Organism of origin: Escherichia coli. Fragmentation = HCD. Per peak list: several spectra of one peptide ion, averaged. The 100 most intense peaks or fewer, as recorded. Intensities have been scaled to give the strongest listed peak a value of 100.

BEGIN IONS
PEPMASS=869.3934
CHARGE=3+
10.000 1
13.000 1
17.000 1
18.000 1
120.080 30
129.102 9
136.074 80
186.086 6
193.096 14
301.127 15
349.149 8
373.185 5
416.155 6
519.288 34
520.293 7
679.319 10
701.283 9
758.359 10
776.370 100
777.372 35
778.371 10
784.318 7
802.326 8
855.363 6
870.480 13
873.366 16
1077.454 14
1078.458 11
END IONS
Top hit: YHDADVTAFGYEYGQLPGCPAGFK, probability 90%
From protein: 5'-methylthioadenosine/S-adenosylhomocysteine nucleosidase (mtnN, P0AF12); Position in protein: 97-120
Fragment matches: Imm-F at 120.080, y(1)-H2O at 129.102, Imm-Y at 136.074, internal-GQ at 186.086, b(2) at 301.127, internal-YGQ at 349.149, internal-PAGF at 373.185, b(3) at 416.155, y(5) at 519.288, y(5) isotope at 520.293, y(7) at 679.319, b(6) at 701.283, y(8) at 776.370, y(8) isotope at 777.372, y(8) 2nd isotope at 778.371, b(7)-H2O at 784.318, b(7) at 802.326, b(8)-H2O at 855.363, b(8) at 873.366, b(10) at 1077.454, b(10) isotope at 1078.458